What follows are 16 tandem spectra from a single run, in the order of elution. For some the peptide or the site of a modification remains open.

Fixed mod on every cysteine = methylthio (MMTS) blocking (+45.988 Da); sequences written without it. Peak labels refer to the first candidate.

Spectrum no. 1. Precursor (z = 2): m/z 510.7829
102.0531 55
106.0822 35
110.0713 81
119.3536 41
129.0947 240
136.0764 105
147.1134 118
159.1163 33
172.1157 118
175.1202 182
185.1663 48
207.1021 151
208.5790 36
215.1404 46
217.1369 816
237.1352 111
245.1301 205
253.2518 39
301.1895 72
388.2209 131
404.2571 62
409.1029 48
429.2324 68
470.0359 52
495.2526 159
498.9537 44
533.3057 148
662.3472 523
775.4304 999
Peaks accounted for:
175.1202 → y1
217.1369 → a2
245.1301 → b2
388.2209 → y6^2+
404.2571 → y3
533.3057 → y4
662.3472 → y5
775.4304 → y6
Possible sequences:
#1 MIIEETKR selected as M+1 - 0.99
Elemental formula: C43H78N12O14S

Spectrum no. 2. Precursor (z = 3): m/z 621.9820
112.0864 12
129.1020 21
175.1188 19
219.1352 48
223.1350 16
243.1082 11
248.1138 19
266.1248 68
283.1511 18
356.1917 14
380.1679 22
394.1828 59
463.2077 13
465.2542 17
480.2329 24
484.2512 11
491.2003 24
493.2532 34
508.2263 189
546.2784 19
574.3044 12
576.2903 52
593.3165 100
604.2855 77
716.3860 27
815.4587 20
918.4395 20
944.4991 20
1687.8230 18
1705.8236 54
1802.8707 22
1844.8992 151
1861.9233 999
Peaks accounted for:
112.0864 → imm R-NH3
175.1188 → y1
223.1350 → y3^2+
394.1828 → y6-NH3^2+
546.2784 → b4
574.3044 → y4
716.3860 → b6
815.4587 → b7
918.4395 → y7
944.4991 → b8
1687.8230 → b14
1705.8236 → y14
1861.9233 → p
Possible sequences:
#1 RFNQIGVENTEENRR selected as M+2 - 0.90
Elemental formula: C76H124N28O27

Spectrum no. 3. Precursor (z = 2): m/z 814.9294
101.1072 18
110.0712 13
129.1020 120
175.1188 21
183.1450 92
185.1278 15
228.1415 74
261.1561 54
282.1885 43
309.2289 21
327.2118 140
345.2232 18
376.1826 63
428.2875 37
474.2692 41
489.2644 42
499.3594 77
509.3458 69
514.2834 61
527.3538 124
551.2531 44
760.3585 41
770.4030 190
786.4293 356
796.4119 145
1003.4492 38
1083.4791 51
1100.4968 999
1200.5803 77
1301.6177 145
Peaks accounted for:
101.1072 → a1
175.1188 → y1
309.2289 → b3-H2O
327.2118 → y3-H2O
345.2232 → y3
428.2875 → b4
474.2692 → y4
499.3594 → a5
509.3458 → b5-H2O
527.3538 → b5
760.3585 → y7
1003.4492 → y10
1083.4791 → y11-NH3
1100.4968 → y11
Possible sequences:
#1 KVVTVPGGEGNDEVAR selected as M+2 - 0.90
Elemental formula: C68H115N21O25
From protein: Intracellular hyaluronan-binding protein 4 (EOD39_15366, A0A662YM92)

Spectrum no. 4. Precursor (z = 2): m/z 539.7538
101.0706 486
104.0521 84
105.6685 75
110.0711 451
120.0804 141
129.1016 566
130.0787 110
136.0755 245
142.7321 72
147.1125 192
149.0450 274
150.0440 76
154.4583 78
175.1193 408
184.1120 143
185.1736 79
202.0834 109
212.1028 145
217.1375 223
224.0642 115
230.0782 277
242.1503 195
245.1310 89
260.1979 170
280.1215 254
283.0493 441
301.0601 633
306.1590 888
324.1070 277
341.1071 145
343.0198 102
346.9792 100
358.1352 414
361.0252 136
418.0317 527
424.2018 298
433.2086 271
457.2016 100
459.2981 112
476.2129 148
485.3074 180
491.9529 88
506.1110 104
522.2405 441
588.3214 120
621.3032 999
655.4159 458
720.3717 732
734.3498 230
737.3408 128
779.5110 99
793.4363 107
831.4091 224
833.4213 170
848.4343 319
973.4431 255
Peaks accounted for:
101.0706 → imm Q
104.0521 → imm M
175.1193 → y1
202.0834 → a2
230.0782 → b2
306.1590 → y2
341.1071 → b3-NH3
358.1352 → b3
457.2016 → b4
522.2405 → y4
621.3032 → y5
720.3717 → y6
831.4091 → y7-NH3
848.4343 → y7
Possible sequences:
#1 NDQVVTDMR selected as M+1 - 0.99
Elemental formula: C42H72N14O17S
From protein: Argininosuccinate lyase (ASL, A0AAD8FZF7)

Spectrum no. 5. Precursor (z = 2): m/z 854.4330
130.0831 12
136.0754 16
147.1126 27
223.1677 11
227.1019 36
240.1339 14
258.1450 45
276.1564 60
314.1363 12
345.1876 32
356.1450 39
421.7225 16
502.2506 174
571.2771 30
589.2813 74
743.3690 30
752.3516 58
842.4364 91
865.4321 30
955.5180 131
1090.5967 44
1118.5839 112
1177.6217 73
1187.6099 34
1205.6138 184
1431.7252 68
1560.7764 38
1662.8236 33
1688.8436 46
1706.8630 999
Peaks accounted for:
136.0754 → imm Y
147.1126 → y1
227.1019 → internal-PE
258.1450 → y2-H2O
276.1564 → y2
314.1363 → internal-SPE
345.1876 → b3
356.1450 → internal-PEE
421.7225 → b8^2+
502.2506 → y4
571.2771 → b5
589.2813 → y5
743.3690 → b7
752.3516 → y6
842.4364 → b8
865.4321 → y7
955.5180 → b9
1118.5839 → b10
1177.6217 → a11
1187.6099 → b11-H2O
1205.6138 → b11
1431.7252 → b13
1706.8630 → p
Possible sequences:
#1 TSRPETAVLYSPEEK selected as M+1 - 0.50
#2 TSRPETAVIYSPEEK selected as M+1 - 0.50
These differ only by I and L, which have the same mass.

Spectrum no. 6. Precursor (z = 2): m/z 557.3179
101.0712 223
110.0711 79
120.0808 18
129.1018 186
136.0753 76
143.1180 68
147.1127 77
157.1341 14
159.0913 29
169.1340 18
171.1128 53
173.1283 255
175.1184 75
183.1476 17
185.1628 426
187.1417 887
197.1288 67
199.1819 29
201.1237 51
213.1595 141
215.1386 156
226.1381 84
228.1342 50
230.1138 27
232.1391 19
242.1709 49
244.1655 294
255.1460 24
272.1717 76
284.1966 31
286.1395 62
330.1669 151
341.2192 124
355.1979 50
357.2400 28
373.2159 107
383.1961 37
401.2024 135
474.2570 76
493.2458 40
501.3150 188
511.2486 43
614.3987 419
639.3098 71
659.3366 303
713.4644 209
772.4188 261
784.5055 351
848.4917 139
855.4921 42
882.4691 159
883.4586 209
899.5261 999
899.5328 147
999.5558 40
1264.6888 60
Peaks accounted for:
101.0712 → imm Q
129.1018 → y1-H2O
147.1127 → y1
185.1628 → a2
213.1595 → b2
244.1655 → y2
341.2192 → b3
355.1979 → y3-H2O
474.2570 → y4
659.3366 → y6
772.4188 → y7
882.4691 → y8-H2O
883.4586 → y8-NH3
999.5558 → y9
Possible sequences:
#1 LVQLGQTEPK selected as M+1 - 0.99
Elemental formula: C49H85N13O16

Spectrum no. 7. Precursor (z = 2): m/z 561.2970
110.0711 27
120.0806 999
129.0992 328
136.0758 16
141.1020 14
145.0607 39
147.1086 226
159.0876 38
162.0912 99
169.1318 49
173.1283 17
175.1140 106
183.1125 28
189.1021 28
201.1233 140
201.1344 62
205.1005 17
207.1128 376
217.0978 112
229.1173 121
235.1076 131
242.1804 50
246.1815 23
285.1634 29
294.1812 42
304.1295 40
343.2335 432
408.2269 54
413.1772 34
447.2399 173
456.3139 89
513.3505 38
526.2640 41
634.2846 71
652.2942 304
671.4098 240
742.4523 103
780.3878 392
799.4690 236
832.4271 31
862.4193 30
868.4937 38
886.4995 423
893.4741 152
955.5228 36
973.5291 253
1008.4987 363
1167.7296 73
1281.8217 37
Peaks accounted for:
120.0806 → imm F
201.1233 → a2
229.1173 → b2
294.1812 → y2
408.2269 → y3
447.2399 → y7^2+
634.2846 → y5-H2O
652.2942 → y5
780.3878 → y6
893.4741 → y7
1008.4987 → y8
Possible sequences:
#1 IDLKEN(deam)NFK - 0.95
Elemental formula: C50H80N12O17
Precursor mass error: +2.7 ppm
From protein: Vitellogenin (EOD39_13742, A0A662YPA3)

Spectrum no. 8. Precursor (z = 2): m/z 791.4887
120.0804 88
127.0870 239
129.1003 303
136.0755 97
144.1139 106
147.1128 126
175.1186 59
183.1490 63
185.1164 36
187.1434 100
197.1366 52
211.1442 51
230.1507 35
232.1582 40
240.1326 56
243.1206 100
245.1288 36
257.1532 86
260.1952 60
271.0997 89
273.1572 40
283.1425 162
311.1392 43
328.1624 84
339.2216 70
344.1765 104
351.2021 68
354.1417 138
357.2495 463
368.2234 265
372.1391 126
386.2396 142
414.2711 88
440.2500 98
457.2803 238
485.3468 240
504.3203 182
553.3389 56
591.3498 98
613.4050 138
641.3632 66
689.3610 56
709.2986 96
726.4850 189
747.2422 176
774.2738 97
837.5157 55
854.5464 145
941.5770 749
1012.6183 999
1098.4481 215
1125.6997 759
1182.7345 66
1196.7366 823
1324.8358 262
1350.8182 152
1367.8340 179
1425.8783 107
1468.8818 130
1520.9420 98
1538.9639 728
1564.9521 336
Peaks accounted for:
147.1128 → y1
183.1490 → internal-PI-CO
187.1434 → a2
211.1442 → internal-PI
260.1952 → y2
273.1572 → internal-TK(carb)
357.2495 → y3
386.2396 → b3
440.2500 → b4-NH3
457.2803 → b4
485.3468 → y4
553.3389 → b5-NH3
613.4050 → y5
726.4850 → y6
837.5157 → y7-NH3
854.5464 → y7
941.5770 → y8
1012.6183 → y9
1125.6997 → y10
1196.7366 → y11
1350.8182 → y12-NH3
1367.8340 → y12
1468.8818 → y13
Possible sequences:
#1 LTK(carb)ALASQLQKPIK - 0.90
Elemental formula: C71H128N20O20
Precursor mass error: +0.9 ppm
From protein: Vitellogenin (EOD39_12989, A0A662YPP2)

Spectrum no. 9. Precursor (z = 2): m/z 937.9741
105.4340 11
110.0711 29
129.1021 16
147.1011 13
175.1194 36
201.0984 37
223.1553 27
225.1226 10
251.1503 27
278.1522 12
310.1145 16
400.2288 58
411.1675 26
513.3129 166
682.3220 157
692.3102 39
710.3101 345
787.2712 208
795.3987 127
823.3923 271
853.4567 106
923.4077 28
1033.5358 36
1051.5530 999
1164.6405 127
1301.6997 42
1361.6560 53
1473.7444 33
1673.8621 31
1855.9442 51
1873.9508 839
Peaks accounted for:
110.0711 → imm H
175.1194 → y1
223.1553 → internal-HI-CO
251.1503 → internal-HI
310.1145 → internal-GDH
400.2288 → y3
513.3129 → y4
692.3102 → b7-H2O
710.3101 → b7
795.3987 → a8
823.3923 → b8
853.4567 → y7
1033.5358 → y9-H2O
1051.5530 → y9
1164.6405 → y10
1301.6997 → y11
1473.7444 → y13
1673.8621 → y15
1873.9508 → p
Possible sequences:
#1 AEVTGDHIPTPQDLPQR selected as M+1 - 0.99
Elemental formula: C80H128N24O28
From protein: cAMP-regulated phosphoprotein 19 (ARPP19, A0AAD8FR27)

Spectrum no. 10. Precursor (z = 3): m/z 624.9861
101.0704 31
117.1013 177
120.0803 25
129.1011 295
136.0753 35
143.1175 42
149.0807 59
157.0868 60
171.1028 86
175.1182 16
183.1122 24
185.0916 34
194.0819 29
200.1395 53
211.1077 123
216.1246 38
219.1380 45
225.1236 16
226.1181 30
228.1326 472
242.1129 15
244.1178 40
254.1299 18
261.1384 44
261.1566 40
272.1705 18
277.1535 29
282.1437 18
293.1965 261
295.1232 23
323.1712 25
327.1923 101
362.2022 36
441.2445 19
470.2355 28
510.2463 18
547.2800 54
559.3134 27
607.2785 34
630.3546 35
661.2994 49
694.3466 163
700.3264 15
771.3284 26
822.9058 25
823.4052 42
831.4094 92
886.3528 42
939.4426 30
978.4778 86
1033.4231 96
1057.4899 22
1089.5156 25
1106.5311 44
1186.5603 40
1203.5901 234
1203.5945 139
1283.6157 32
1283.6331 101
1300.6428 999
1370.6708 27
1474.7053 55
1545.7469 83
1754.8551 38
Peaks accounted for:
101.0704 → imm Q
120.0803 → imm F
129.1011 → y1-H2O
185.0916 → internal-SP
200.1395 → a2
211.1077 → b2-NH3
226.1181 → internal-PQ
228.1326 → b2
261.1566 → y2
282.1437 → internal-SPP
323.1712 → internal-PPQ
362.2022 → y3
470.2355 → internal-PPQF
510.2463 → internal-PQFH
547.2800 → y5
694.3466 → y6
822.9058 → y15^2+
823.4052 → y15^2+ isotope
831.4094 → y7
978.4778 → y8
1089.5156 → y9-NH3
1106.5311 → y9
1186.5603 → y10-NH3
1203.5901 → y10
1283.6157 → y11-NH3
1300.6428 → y11
1370.6708 → y12-NH3
1474.7053 → y13
1545.7469 → y14
1754.8551 → y16-H2O
Possible sequences:
#1 VQVASSPPQFHFGQTNK selected as M+1 - 0.99
Elemental formula: C84H126N24O25
From protein: Elongation factor 1-gamma-like (eef1g, A0AAD8CRP3)

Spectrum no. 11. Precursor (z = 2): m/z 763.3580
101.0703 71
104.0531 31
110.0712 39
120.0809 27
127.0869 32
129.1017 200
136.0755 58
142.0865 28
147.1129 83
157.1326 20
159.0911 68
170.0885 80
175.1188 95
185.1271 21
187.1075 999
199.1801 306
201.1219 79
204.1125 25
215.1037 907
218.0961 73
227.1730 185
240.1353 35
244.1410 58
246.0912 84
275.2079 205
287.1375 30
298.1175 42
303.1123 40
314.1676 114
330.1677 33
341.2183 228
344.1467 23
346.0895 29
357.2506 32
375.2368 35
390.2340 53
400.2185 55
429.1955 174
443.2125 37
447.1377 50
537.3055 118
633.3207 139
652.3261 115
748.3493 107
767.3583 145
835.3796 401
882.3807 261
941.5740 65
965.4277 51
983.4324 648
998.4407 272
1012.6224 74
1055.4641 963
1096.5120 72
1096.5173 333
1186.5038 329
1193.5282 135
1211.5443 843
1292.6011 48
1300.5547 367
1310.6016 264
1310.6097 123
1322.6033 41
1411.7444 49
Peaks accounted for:
120.0809 → imm F
129.1017 → y1-H2O
147.1129 → y1
187.1075 → a2
215.1037 → b2
275.2079 → y2
314.1676 → b3
330.1677 → internal-DLT
346.0895 → internal-DDD
390.2340 → y3
429.1955 → b4
447.1377 → internal-TDDD
537.3055 → y4
652.3261 → y5
767.3583 → y6
882.3807 → y7
965.4277 → y8-H2O
983.4324 → y8
1096.5173 → y9
1193.5282 → y10-H2O
1211.5443 → y10
1292.6011 → y11-H2O
1310.6097 → y11
Possible sequences:
#1 DVVDLTDDDFDKK selected as M+1 - 0.99
Elemental formula: C65H101N15O27

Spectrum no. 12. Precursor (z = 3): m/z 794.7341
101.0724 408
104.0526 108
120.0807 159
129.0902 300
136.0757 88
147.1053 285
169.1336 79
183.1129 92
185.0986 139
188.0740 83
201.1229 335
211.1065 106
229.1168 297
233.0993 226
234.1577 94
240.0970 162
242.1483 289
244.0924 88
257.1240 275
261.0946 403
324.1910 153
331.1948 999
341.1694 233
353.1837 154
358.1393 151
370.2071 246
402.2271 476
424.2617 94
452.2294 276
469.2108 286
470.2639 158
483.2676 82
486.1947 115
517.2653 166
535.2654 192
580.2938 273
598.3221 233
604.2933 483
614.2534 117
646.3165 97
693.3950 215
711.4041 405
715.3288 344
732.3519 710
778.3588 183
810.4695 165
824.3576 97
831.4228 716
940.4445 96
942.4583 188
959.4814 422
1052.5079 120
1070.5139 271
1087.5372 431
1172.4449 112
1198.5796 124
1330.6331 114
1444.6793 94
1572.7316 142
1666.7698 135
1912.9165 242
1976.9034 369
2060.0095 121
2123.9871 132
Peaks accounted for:
101.0724 → imm Q
201.1229 → a2
211.1065 → b2-H2O
229.1168 → b2
242.1483 → internal-LQ
244.0924 → internal-N(deam)Q
257.1240 → internal-QQ
324.1910 → b3-H2O
331.1948 → y3
370.2071 → internal-LQQ
402.2271 → y4
470.2639 → b4
486.1947 → internal-QNN(deam)Q
517.2653 → y5
535.2654 → y10-H2O^2+
598.3221 → b5
604.2933 → y6
693.3950 → b6-H2O
711.4041 → b6
715.3288 → y7-NH3
732.3519 → y7
778.3588 → y14-NH3^2+
810.4695 → b7
831.4228 → y8
942.4583 → y9-NH3
959.4814 → y9
1070.5139 → y10-NH3
1087.5372 → y10
1198.5796 → y11-NH3
1330.6331 → y12
1444.6793 → y13
1572.7316 → y14
1912.9165 → y17
Possible sequences:
#1 EVLQQLVQNN(deam)QQQVQSDAPSK - 0.60
#2 EVLQQLVQN(deam)NQQQVQSDAPSK - 0.30
The peaks do not settle the modification site.
From protein: Vitellogenin (EOD39_13742, A0A662YPA3)

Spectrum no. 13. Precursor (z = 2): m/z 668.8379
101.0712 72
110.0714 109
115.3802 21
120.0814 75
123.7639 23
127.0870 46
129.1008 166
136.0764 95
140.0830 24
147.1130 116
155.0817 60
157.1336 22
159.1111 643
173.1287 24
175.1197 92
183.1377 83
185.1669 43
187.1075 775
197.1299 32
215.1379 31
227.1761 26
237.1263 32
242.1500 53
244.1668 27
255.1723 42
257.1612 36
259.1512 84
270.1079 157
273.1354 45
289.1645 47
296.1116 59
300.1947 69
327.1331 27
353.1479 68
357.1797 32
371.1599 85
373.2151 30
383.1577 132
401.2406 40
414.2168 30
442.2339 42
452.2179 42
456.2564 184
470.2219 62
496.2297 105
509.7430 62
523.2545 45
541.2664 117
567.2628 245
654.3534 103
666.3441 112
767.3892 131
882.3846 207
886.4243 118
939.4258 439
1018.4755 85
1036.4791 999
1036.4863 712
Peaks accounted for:
127.0870 → internal-PG-CO
147.1130 → y1
155.0817 → internal-PG
159.1111 → a2
187.1075 → b2
270.1079 → internal-PGD
296.1116 → y2
300.1947 → b3
371.1599 → internal-PGDT
470.2219 → y9^2+
496.2297 → y4
509.7430 → y10-H2O^2+
541.2664 → internal-PGDTVA
567.2628 → y5
666.3441 → y6
767.3892 → y7
939.4258 → y9
1018.4755 → y10-H2O
1036.4791 → y10
Possible sequences:
#1 SVLPGDTVALSCK selected as M+1 - 0.99
Elemental formula: C56H98N14O19S2
From protein: Major histocompatibility complex class I-related gene protein (EOD39_18217, A0A444V197)

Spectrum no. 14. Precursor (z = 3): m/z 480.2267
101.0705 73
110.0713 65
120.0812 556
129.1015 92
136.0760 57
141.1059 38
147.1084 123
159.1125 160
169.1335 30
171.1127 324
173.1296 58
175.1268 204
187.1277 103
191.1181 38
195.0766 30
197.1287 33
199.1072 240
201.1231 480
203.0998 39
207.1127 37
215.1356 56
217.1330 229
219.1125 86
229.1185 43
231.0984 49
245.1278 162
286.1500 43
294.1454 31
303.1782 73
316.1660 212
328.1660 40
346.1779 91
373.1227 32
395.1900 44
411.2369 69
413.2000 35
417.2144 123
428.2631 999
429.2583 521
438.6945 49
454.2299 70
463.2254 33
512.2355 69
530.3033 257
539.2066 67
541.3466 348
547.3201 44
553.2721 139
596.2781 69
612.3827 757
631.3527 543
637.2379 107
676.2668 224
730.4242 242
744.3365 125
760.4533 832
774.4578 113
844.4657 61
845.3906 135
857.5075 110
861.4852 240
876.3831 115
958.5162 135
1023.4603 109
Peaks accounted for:
101.0705 → imm Q
110.0713 → imm H
120.0812 → imm F
201.1231 → a2
229.1185 → b2
438.6945 → y7^2+
512.2355 → y8^2+
539.2066 → y4
596.2781 → y10-H2O^2+
676.2668 → y5
876.3831 → y7
1023.4603 → y8
Possible sequences:
#1 DLSVFSLHQSCR selected as M+1 - 0.45
#2 none of these - 0.55

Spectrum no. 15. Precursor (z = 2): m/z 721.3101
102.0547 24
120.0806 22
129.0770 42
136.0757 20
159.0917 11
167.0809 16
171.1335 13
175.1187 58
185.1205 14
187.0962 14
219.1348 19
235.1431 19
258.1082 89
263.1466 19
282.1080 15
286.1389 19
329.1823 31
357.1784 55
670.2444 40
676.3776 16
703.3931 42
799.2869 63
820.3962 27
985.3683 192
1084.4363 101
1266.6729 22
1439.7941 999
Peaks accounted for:
102.0547 → imm E
159.0917 → imm W
175.1187 → y1
258.1082 → b3
286.1389 → internal-GEV
329.1823 → a4
357.1784 → b4
670.2444 → y5
799.2869 → y6
985.3683 → y7
1084.4363 → y8
Possible sequences:
#1 AGEVVWEQMCSR selected as M+1 - 0.99
Elemental formula: C59H93N17O19S3
From protein: IgGFc-binding protein (EOD39_19001, A0A444UZH9)

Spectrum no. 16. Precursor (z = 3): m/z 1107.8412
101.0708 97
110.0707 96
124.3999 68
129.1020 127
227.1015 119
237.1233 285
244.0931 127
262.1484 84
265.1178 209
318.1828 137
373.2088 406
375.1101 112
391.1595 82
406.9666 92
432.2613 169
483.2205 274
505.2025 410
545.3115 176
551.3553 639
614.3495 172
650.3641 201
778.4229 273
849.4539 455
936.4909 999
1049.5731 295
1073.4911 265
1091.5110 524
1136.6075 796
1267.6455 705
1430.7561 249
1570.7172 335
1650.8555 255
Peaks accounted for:
101.0708 → imm Q
227.1015 → internal-EP
244.0931 → b2
262.1484 → y2
318.1828 → internal-FAV
432.2613 → y4
505.2025 → b4
650.3641 → y6
778.4229 → y7
849.4539 → y8
936.4909 → y9
1049.5731 → y10
1073.4911 → b9-H2O
1091.5110 → b9
1136.6075 → y11
1267.6455 → y12
Possible sequences:
#1 ENNFKIESEPCQQETEVMSLSAQAFAVSR selected as M+3 - 0.80
#2 none of these - 0.20

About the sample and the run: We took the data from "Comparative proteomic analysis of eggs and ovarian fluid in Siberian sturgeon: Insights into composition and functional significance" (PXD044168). Species: Acipenser baerii. Proteins were proteolysed with trypsin. Tandem mass spectra were obtained on Orbitrap Exploris 480.